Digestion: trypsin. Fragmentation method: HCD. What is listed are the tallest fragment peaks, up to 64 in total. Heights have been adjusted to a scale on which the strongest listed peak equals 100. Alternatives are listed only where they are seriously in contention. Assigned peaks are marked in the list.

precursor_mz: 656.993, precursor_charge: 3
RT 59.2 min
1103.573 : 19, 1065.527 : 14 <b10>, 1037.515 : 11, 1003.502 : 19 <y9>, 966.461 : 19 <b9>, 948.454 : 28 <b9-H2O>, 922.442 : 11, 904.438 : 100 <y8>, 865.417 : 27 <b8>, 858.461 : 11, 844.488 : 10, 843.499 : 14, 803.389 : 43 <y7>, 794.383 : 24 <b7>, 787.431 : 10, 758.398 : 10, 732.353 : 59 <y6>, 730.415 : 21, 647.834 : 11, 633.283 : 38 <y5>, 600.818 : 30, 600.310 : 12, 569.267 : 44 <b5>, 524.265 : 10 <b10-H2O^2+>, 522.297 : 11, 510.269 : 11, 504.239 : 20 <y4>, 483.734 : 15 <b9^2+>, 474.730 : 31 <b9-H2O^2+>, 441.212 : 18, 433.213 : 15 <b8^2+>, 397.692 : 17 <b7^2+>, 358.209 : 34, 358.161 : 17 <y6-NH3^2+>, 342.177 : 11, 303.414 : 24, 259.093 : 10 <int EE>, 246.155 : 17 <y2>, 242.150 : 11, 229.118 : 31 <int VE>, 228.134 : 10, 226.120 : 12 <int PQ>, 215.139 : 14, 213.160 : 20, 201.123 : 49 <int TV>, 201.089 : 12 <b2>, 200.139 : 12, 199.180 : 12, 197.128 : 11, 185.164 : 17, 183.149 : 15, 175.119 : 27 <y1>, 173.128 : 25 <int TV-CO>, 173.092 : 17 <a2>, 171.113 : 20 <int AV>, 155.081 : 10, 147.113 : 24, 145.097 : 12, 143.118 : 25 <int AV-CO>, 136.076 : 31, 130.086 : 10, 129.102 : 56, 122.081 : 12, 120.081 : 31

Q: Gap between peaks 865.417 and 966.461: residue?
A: A difference of 101.044 is observed; it matches threonine (T), residue mass 101.048.

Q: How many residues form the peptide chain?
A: The peptide has 18 residues.

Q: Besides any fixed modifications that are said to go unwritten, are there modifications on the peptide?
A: No.

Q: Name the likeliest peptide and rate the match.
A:
#1 AERPDPQATVTAVEEEAR - firm

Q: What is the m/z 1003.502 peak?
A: m/z 1003.502 is labelled y9, which refers to the last 9 residues (VTAVEEEAR), charge 1+.

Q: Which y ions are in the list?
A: y1, y2, y4, y5, y6, y7, y8 and y9.

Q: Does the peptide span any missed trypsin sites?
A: There are none.